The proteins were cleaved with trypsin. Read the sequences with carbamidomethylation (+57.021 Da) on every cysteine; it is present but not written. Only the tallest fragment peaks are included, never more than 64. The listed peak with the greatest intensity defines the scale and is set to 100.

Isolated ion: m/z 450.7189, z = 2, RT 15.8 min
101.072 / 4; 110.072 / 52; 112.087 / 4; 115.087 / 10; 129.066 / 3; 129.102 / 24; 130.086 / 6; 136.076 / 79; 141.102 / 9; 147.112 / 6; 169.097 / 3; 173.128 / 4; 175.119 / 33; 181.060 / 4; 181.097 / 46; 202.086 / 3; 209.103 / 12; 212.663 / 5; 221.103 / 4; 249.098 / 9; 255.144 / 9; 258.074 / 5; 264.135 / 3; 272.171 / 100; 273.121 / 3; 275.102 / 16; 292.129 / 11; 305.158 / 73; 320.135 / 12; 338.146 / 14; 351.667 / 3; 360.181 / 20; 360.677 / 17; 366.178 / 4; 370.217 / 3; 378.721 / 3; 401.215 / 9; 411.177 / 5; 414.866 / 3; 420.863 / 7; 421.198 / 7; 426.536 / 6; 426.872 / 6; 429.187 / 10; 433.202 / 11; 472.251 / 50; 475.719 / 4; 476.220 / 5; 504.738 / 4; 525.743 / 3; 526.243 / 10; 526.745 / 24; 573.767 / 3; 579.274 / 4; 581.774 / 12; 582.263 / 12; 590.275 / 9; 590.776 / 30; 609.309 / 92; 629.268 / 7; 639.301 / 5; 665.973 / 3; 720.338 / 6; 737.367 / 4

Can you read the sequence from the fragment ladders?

The precursor ion (m/z 450.7189, charge 2+) has a neutral mass of 899.423 Da.

Reading the y ions from the C-terminus, with water plus a proton (19.018) as the start:
y1 175.119: +156.101 = R
y2 272.171: +97.052 = P
y3 401.215: +129.044 = E
y4 472.251: +71.036 = A
y5 609.309: +137.058 = H
y6 737.367: +128.058 = Q
Beyond the last y ion, up to the whole peptide (MH+): 163.06 = Y

The b ions, taken from the N-terminus, build up from a proton (1.007):
b2 292.129: +291.122 = a gap that could be Q + Y
b3 429.187: +137.058 = H
b5 629.268: +200.081 = a gap that could be A + E
From the last b ion to the whole peptide (MH+ - H2O): 253.15 = a gap that could be P + R

The spectrum is assigned to YQHAEPR, calculated mass 899.425 Da.

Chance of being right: 99%
Identified fragments:
* 101.072 = immonium Q
* 110.072 = immonium H
* 112.087 = immonium R-NH3
* 136.076 = immonium Y
* 175.119 = y1
* 209.103 = internal HA
* 255.144 = y2-NH3
* 264.135 = a2
* 272.171 = y2
* 275.102 = b2-NH3
* 292.129 = b2
* 305.158 = y5++
* 320.135 = internal HAE-H2O
* 338.146 = internal HAE
* 360.181 = y6-H2O++
* 360.677 = y6-NH3++
* 401.215 = y3
* 411.177 = b3-H2O
* 429.187 = b3
* 472.251 = y4
* 609.309 = y5
* 629.268 = b5
* 720.338 = y6-NH3
* 737.367 = y6